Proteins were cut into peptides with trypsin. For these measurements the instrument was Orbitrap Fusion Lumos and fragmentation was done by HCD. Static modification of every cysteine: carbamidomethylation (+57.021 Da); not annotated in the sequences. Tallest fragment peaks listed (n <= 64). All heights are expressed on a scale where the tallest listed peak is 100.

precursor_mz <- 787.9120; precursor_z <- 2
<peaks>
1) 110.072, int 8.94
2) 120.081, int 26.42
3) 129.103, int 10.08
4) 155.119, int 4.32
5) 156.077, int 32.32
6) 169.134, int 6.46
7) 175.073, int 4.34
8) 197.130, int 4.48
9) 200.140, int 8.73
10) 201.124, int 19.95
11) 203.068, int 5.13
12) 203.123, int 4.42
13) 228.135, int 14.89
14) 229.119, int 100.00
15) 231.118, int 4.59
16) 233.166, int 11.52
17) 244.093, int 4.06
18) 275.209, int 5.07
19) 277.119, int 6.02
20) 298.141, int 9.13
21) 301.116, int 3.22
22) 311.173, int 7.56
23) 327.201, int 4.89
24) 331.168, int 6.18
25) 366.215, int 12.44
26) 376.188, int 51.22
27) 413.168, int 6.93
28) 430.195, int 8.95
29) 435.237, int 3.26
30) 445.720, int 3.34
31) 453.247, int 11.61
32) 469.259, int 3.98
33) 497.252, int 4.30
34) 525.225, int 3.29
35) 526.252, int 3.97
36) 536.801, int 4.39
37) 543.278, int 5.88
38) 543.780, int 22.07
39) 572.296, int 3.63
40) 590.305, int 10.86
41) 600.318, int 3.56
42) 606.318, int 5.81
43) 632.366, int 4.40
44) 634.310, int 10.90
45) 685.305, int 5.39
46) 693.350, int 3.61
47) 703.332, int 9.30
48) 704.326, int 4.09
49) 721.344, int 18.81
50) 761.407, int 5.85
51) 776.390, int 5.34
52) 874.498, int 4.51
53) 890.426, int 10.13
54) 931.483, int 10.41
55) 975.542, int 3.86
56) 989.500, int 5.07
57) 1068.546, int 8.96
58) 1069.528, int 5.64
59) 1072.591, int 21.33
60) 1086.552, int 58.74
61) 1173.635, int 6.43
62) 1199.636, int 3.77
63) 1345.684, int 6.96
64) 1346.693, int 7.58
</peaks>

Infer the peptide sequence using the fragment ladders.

The precursor appears at m/z 787.9120 with charge 2+; its neutral mass is 1573.809 Da.

y-ion series, C-terminus onward, starting at 19.018 (water plus a proton):
y1 156.077: +137.059 = H
y3 366.215: +210.138 = possibly L/I + P
y4 453.247: +87.032 = S
y5 590.305: +137.058 = H
y6 776.390: +186.085 = W
y7 890.426: +114.036 = N
y8 989.500: +99.074 = V
y9 1086.552: +97.052 = P
y10 1199.636: +113.084 = L/I
y11 1346.693: +147.057 = F
Spacing between the final y ion and MH+: 228.12 = possibly D + L/I, or E + V

b-ion series, N-terminus onward, starting at 1.007 (a proton):
b2 229.119: +228.112 = possibly D + L/I, or E + V, or M + P
b3 376.188: +147.069 = F

Putting the steps together: (228.112 Da)FLPVNWHS(210.138 Da)H. This is not a full sequence. Any L could be I.

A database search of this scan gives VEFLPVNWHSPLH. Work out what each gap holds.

The gap of 228.112 is VE, calculated 228.111.
The gap of 210.138 is PL, calculated 210.137.
Calculated mass 1573.804 Da; observed 1573.809 Da.

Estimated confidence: 99%
What each peak is: Imm-H = 110.07; Imm-F = 120.08; y1 = 156.08; internal PV-CO = 169.13; internal PV = 197.13; a2 = 201.12; b2 = 229.12; internal EF = 277.12; internal PVN = 311.17; y3 = 366.22; b3 = 376.19; y4-H2O = 435.24; y7++ = 445.72; y4 = 453.25; internal PVNW = 497.25; internal NWHS = 525.23; y9++ = 543.78; y5-H2O = 572.30; y5 = 590.31; y10++ = 600.32; internal PVNWH = 634.31; internal PVNWHS = 721.34; y6 = 776.39; y7 = 890.43; y8 = 989.50; y9-H2O = 1068.55; y9-NH3 = 1069.53; y9 = 1086.55; y10 = 1199.64; y11 = 1346.69